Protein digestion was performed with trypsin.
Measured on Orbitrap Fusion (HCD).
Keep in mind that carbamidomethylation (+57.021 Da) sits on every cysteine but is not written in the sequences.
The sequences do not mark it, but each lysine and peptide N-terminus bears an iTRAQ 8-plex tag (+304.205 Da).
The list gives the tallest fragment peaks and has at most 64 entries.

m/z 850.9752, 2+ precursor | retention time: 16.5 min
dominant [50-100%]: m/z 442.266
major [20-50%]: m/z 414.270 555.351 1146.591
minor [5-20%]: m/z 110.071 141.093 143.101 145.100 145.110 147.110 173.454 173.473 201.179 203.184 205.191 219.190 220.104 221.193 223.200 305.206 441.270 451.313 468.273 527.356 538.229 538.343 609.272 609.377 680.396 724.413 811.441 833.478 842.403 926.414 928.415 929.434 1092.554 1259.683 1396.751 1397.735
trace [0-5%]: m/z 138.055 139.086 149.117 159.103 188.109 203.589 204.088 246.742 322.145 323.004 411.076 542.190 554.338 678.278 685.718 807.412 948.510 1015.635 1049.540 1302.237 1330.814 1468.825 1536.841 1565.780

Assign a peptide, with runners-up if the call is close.
HIPTHSDASK
Match confidence: very strong, 99%

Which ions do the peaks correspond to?
451.313 is y1 | 538.343 is y2 | 609.377 is y3 | 724.413 is y4 | 811.441 is y5 | 948.510 is y6 | 1049.540 is y7 | 1146.591 is y8 | 1259.683 is y9 | 442.266 is b1 | 555.351 is b2 | 1092.554 is b7 | 414.270 is a1 | 527.356 is a2 | 110.071 is imm. H | 305.206 is cleaved tag

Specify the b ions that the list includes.
b1, b2 and b7.

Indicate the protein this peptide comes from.
PDZ and LIM domain 5 (PDLIM5, A0A8D1KNL1), residues 154 to 163.

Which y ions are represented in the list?
y1, y2, y3, y4, y5, y6, y7, y8 and y9.

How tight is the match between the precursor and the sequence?
Since the calculated m/z is 850.9806, the error works out to -6.4 ppm.